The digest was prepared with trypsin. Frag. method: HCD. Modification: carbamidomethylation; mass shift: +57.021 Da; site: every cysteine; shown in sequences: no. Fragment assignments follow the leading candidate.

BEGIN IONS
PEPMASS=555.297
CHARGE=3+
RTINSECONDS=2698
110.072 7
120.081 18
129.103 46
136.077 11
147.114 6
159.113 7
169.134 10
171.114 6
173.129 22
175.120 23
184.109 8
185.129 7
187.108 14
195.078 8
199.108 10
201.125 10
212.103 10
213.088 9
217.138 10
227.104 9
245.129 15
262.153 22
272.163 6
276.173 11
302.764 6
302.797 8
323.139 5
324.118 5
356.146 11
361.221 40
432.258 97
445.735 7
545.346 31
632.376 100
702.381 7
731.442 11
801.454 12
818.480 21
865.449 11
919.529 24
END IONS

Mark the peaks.
175.120 = y(1) +R, 262.153 = y(2) +S, 361.221 = y(3) +V, 432.258 = y(4) +A, 545.346 = y(5) +L, 632.376 = y(6) +S, 731.442 = y(7) +V, 818.480 = y(8) +S, 919.529 = y(9) +T, 212.103 = b(2) +NP, 245.129 = y(2)-17, 801.454 = y(8)-17, 195.078 = b(2)-17, 323.139 = b(3)-18, 324.118 = b(3)-17, 184.109 = a(2), 159.113 = int(SV-28), 171.114 = int(AV), 173.129 = int(SL-28), 185.129 = int(LA), 187.108 = int(SV), 199.108 = int(PE-28), 201.125 = int(SL), 227.104 = int(PE), 272.163 = int(SLA), 276.173 = int(FK), 356.146 = int(PEE), 120.081 = Imm-F

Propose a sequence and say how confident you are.
NPEEFKTSVSLAVSR
Assignment confidence: 0.99
Next best: none close

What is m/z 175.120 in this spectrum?
m/z 175.120 corresponds to y(1), i.e. the last residue (R), charge 1+.

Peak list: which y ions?
y1, y2, y3, y4, y5, y6, y7, y8 and y9.